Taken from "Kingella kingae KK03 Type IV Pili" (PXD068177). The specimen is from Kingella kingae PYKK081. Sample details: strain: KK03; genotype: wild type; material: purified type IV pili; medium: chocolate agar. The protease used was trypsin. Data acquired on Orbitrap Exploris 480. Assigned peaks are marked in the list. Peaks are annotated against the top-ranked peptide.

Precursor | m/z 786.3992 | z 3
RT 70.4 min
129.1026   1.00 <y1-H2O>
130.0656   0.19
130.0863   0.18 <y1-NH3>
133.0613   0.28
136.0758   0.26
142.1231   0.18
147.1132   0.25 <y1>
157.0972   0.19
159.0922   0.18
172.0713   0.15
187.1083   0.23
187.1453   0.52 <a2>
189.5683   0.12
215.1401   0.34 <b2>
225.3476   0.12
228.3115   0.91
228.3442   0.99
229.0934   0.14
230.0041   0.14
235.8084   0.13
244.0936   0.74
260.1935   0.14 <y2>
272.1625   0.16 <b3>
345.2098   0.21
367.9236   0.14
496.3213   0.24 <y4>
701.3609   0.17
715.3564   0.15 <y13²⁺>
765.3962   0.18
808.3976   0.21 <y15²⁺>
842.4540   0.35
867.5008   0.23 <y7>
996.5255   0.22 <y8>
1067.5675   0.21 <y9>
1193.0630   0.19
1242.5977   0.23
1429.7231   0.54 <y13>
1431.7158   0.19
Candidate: ITGLENNSVTSSSAEEEIHVLK, 0.90
Mods: none
Monoisotopic mass: 2356.1758 Da
Share of listed intensity explained: 40%
Backbone bonds with an ion: 10 of 21
Observed mass: 2356.176 Da
Order not fixed by the main ion series: I1-T2, L4-N7, S8-V9, T10-S13, E16-I18, H19-V20